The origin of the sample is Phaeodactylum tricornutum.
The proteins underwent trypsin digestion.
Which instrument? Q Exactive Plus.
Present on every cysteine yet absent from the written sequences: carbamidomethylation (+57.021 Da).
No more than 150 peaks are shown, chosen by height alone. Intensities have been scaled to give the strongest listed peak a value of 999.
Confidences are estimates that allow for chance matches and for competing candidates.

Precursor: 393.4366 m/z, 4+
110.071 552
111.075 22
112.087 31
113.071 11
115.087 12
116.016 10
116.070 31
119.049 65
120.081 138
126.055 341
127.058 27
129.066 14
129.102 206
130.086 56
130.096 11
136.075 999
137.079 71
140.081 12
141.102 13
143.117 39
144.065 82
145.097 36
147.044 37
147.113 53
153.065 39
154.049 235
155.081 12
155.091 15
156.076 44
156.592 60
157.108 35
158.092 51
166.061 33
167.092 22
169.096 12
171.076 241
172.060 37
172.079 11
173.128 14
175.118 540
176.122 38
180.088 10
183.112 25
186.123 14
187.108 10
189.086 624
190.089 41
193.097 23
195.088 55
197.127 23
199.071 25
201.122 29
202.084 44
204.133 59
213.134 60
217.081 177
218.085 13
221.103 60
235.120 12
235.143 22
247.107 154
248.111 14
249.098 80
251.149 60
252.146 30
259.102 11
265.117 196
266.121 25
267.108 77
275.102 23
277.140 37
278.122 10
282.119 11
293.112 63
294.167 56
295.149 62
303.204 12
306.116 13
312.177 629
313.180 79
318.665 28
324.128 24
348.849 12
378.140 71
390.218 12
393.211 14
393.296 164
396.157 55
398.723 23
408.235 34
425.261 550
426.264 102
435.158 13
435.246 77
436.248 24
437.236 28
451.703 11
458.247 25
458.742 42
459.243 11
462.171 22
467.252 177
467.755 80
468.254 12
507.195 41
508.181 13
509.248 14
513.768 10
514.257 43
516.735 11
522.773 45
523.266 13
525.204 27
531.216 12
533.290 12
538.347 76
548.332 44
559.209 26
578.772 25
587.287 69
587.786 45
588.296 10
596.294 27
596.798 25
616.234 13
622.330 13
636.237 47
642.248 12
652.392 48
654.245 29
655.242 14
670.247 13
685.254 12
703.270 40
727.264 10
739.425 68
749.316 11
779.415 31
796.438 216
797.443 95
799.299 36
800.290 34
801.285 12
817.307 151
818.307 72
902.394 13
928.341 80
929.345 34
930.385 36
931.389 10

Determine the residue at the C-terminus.
Arginine, i.e. R.

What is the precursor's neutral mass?
1569.717 Da, from (m/z − 1.00728) × 4.

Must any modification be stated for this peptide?
Nope.

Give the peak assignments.
110.07 [Imm-H] | 111.08 [Imm-H 13C] | 112.09 [Imm-R-NH3] | 136.08 [Imm-Y] | 137.08 [Imm-Y 13C] | 156.59 [y2(2+)] | 157.11 [y1-H2O] | 158.09 [y1-NH3] | 167.09 [internal HG-CO] | 175.12 [y1] | 176.12 [y1 13C] | 189.09 [a2] | 190.09 [a2 13C] | 195.09 [internal HG] | 199.07 [b2-H2O] | 213.13 [y3(2+)] | 217.08 [b2] | 218.09 [b2 13C] | 249.10 [internal EH-H2O] | 251.15 [internal LH] | 259.10 [internal GSN] | 265.12 [internal EY-CO] | 266.12 [internal EY-CO 13C] | 267.11 [internal EH] | 275.10 [internal EY-H2O] | 282.12 [internal HGS] | 293.11 [internal EY] | 294.17 [y2-H2O] | 295.15 [y2-NH3] | 306.12 [internal EHG-H2O] | 312.18 [y2] | 313.18 [y2 13C] | 324.13 [internal EHG] | 398.72 [y7(2+)] | 408.24 [y3-NH3] | 425.26 [y3] | 426.26 [y3 13C] | 458.25 [y8-H2O(2+)] | 458.74 [y8-NH3(2+)] | 459.24 [y8-NH3(2+) 13C] | 467.25 [y8(2+)] | 467.76 [y8(2+) 13C] | 468.25 [y8(2+) 13C2] | 522.77 [y9-H2O(2+)] | 523.27 [y9-NH3(2+)] | 538.35 [y4] | 559.21 [internal YEEH] | 587.29 [y10-H2O(2+)] | 587.79 [y10-H2O(2+) 13C] | 596.29 [y10(2+)] | 596.80 [y10(2+) 13C] | 652.39 [y5] | 739.43 [y6] | 779.42 [y7-NH3] | 796.44 [y7] | 797.44 [y7 13C]

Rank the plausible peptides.
SEYEEHGSNILHR - secure, 99%

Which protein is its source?
Actin (PTTT1_LOCUS43983, A0A8J9T465), residues 271 to 283.

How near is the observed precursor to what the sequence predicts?
The error is +0.1 ppm, given a calculated m/z of 393.4366.

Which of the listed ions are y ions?
y1, y2, y3, y4, y5, y6, y7, y8 and y10.